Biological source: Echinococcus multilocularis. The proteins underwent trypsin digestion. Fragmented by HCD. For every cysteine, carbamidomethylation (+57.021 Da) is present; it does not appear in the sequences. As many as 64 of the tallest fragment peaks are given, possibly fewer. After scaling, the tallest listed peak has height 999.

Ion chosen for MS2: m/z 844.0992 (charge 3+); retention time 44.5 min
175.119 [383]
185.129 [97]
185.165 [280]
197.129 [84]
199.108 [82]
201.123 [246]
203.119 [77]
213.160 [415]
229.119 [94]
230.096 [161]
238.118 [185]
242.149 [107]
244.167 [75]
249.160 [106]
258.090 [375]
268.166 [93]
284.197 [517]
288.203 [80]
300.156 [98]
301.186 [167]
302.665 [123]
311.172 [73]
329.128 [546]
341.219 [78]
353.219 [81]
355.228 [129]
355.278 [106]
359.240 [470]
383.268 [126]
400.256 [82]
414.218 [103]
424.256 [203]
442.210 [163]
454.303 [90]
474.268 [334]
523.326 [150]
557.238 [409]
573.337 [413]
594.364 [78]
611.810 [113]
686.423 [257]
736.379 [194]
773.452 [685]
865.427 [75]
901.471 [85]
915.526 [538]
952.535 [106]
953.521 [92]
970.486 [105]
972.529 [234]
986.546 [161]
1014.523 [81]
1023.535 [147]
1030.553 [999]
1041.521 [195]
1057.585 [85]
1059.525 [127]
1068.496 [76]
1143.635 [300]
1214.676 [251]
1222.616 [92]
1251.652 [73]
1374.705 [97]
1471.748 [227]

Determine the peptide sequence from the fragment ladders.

The precursor ion (m/z 844.0992, charge 3+) has a neutral mass of 2529.276 Da.

y ladder, starting at 19.018 for water plus a proton, read from the C-terminus:
y1 175.119: +156.101 = R
y2 288.203: +113.084 = L/I
y3 359.240: +71.037 = A
y4 474.268: +115.028 = D
y5 573.337: +99.069 = V
y6 686.423: +113.086 = L/I
y7 773.452: +87.029 = S
y9 915.526: +142.074 = a mass that would fit A + A
y10 1030.553: +115.027 = D
y11 1143.635: +113.082 = L/I
y12 1214.676: +71.041 = A
y13 1374.705: +160.029 = C(+57.02)
y14 1471.748: +97.043 = P
Gap between the last y ion and the whole peptide (MH+): 1058.54 = an unresolved gap

b series | from N-terminus | start H+ (1.007):
b2 213.160: +212.153 = maybe L/I + V; order not shown
b3 284.197: +71.037 = A
b4 383.268: +99.071 = V
b5 454.303: +71.035 = A
b ion 901.471: +447.168 = an unresolved gap
b ion 1059.525: +158.054 = maybe A + S, or G + T; order not shown

These steps get as far as (212.153 Da)AVA(447.168 Da)(158.054 Da)PCALD(142.074 Da)SLVDALR, leaving the gaps open. L = Leu or Ile.

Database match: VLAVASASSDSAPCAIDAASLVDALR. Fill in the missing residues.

The gap of 212.153 is VL, calculated 212.152.
The gap of 447.168 is SASSD, calculated 447.160.
The gap of 158.054 is SA, calculated 158.069.
The gap of 142.074 is AA, calculated 142.074.
Total: 2529.274 Da calculated, 2529.276 Da from the precursor.

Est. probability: 99%
Labelled peaks:
mz,ion
175.119,y1
288.203,y2
359.240,y3
474.268,y4
573.337,y5
686.423,y6
773.452,y7
915.526,y9
1030.553,y10
1143.635,y11
1214.676,y12
1374.705,y13
1471.748,y14
736.379,y14++
213.160,b2
284.197,b3
383.268,b4
454.303,b5
901.471,b10
1059.525,b12
523.326,b6-H2O
594.364,b7-H2O
970.486,b11-H2O
1041.521,b12-H2O
185.165,a2
185.129,internal-LA
201.123,internal-SL
229.119,internal-ID
230.096,internal-PC-CO
242.149,internal-AVA
258.090,internal-PC
300.156,internal-AID
329.128,internal-APC
442.210,internal-PCAI
557.238,internal-PCAID